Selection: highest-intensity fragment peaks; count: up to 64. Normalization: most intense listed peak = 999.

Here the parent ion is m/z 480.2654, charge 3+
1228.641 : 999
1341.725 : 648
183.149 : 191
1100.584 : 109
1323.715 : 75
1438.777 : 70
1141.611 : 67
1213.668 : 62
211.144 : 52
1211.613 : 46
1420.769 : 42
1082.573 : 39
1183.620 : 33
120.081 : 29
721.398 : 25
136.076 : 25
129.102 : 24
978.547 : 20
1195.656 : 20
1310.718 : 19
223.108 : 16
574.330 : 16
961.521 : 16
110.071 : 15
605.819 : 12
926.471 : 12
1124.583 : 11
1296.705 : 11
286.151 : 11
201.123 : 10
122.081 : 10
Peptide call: PLSYTRFSLARQ
P(correct): 0.99
Monoisotopic mass: 1437.7728 Da
Bond coverage: 6 of 11
Observed mass: 1437.774 Da
Order not shown by the fragments: T5-R6, S8-Q12
Peak labels: 1228.641: y(10), 1341.725: y(11), 183.149: a(2), 1323.715: y(11)-H2O, 1438.777: prec, 1141.611: y(9), 211.144: b(2), 1211.613: y(10)-NH3, 120.081: Imm-F, 721.398: y(6), 136.076: Imm-Y, 978.547: y(8), 574.330: y(5), 961.521: y(8)-NH3, 605.819: y(10)-H2O^2, 1124.583: y(9)-NH3, 286.151: y(2)-NH3, 201.123: LS internal

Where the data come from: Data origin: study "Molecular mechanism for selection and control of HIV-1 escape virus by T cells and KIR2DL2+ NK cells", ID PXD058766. The study's record names Homo sapiens and Human immunodeficiency virus 1. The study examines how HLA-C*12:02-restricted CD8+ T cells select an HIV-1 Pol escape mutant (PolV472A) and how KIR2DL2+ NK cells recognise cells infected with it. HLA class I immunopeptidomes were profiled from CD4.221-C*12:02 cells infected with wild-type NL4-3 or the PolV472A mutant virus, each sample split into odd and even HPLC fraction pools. The sample: strain: CD4.221-C*12:02; material: B lymphoblastoid cells; treatment: HIV-1 NL4-3 PolV472A infection; genotype: virus Pol V472A mutant; time: 3 days post infection; extract: HLA class I peptides (W6/32 immunoprecipitation); fraction: odd fraction pool. The peptides were analyzed without enzymatic digestion. What were the spectra measured on? Q Exactive HF.